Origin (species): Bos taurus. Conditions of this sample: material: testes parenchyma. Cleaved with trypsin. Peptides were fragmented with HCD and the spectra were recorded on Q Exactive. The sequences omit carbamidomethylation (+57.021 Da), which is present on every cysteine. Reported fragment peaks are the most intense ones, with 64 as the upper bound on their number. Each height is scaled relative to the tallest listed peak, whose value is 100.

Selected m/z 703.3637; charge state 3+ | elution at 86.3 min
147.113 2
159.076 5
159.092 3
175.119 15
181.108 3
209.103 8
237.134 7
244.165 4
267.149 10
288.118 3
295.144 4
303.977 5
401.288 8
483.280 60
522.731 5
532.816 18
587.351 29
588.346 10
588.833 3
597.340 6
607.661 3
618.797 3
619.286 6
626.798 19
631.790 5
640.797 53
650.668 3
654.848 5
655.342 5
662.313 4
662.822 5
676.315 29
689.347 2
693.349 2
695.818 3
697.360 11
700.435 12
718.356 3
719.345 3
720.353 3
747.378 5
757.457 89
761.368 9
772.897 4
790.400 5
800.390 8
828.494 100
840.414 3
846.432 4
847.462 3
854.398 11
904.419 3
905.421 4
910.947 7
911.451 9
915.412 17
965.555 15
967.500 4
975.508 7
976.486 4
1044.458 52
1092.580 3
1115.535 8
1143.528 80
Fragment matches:
m/z 828.494: y8
m/z 757.457: y7
m/z 1143.528: b10
m/z 483.280: y9(2+)
m/z 640.797: b11(2+)
m/z 1044.458: b9
m/z 587.351: y5
m/z 676.315: b12(2+)
m/z 532.816: y10(2+)
m/z 915.412: b8
m/z 965.555: y9
m/z 175.119: y1
m/z 700.435: y6
m/z 697.360: precursor-H2O(3+)
m/z 854.398: b16(2+)
m/z 761.368: b14(2+)
m/z 911.451: b17(2+) isotope
m/z 1115.535: a10
m/z 800.390: b7
m/z 401.288: y3
m/z 209.103: internal-HA
m/z 910.947: b17(2+)
m/z 237.134: internal-VH
m/z 975.508: y17(2+)
m/z 597.340: y11(2+)
m/z 654.848: y12(2+)
m/z 631.790: b11-H2O(2+)
m/z 159.076: b2
m/z 522.731: b9(2+)
m/z 650.668: y17(3+)
m/z 607.661: y16(3+)
m/z 288.118: b3
m/z 695.818: b13-H2O(2+)
m/z 181.108: internal-HA-CO
Putative peptide: SAEQLRDDEVHAGLGELLR, probability 0.99
Mods: none
Molecular formula: C88H146N28O32
Calculated monoisotopic mass: 2107.0658 Da
Precursor mass error: +1.6 ppm
Intensity explained: 83%
Cleavages seen: 13 of 18
From protein: Serpin H1 (SERPINH1, Q2KJH6)
Position in protein: 98-116
Precursor neutral mass: 2107.069 Da
Specificity: one end was not made by the enzyme